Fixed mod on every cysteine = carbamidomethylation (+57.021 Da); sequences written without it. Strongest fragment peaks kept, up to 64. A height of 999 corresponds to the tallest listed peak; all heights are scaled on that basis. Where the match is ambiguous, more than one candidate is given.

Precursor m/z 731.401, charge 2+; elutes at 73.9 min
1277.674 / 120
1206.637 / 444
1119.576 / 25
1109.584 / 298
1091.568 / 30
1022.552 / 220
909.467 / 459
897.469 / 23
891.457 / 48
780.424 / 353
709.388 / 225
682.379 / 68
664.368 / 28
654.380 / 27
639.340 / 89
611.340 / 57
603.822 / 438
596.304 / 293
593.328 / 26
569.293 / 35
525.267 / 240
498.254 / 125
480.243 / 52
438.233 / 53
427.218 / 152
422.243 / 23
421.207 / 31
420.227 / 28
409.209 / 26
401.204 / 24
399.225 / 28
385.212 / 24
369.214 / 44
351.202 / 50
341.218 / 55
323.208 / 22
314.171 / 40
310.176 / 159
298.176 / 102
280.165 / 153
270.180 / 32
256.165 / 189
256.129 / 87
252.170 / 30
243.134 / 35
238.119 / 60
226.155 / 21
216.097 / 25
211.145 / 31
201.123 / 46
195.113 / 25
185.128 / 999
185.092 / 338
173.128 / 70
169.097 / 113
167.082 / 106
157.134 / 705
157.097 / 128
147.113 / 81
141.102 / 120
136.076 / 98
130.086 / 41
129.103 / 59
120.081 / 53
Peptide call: AIAPSIEALASQYK
Assignment confidence: very high
Modifications: none; Theoretical neutral mass: 1460.7875 Da; Intensity explained: 93%; Bonds covered: 12 of 13; Source protein: Thioredoxin (trx, Q1D902); Location: 39-52; Species: Myxococcus xanthus; Observed mass: 1460.787 Da; Residues whose order the peaks leave open: A1-I2
Fragment assignments: 185.128 b2, 157.134 a2, 909.467 y8, 1206.637 y11, 603.822 y11²⁺, 780.424 y7, 185.092 int. PS, 1109.584 y10, 596.304 y5, 525.267 y4, 709.388 y6, 1022.552 y9, 256.165 b3, 310.176 y2, 280.165 int. PSI-H2O, 427.218 int. PSIE, 157.097 int. PS-CO, 498.254 int. PSIEA, 1277.674 y12, 141.102 int. AP-CO, 169.097 int. AP, 167.082 int. PS-H2O, 298.176 int. PSI, 136.076 imm Y, 639.340 y12²⁺, 256.129 int. APS, 147.113 y1, 173.128 int. SI-CO, 682.379 b7, 238.119 int. APS-H2O, 129.103 y1-H2O, 611.340 int. PSIEAL, 438.233 y3, 891.457 y8-H2O, 201.123 int. SI, 369.214 int. IAPS, 130.086 y1-NH3, 314.171 int. IEA, 243.134 int. IE, 421.207 y3-NH3, 1091.568 y10-H2O, 664.368 b7-H2O, 420.227 y3-H2O, 654.380 a7, 216.097 int. SQ, 401.204 int. SIEA, 422.243 b5-H2O

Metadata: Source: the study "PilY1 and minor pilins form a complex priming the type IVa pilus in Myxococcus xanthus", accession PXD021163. The biological source of the sample is Myxococcus xanthus DK 1622. Sample conditions: strain: DK1622 derivative. The enzyme used for digestion was trypsin. MS instrument: Q Exactive.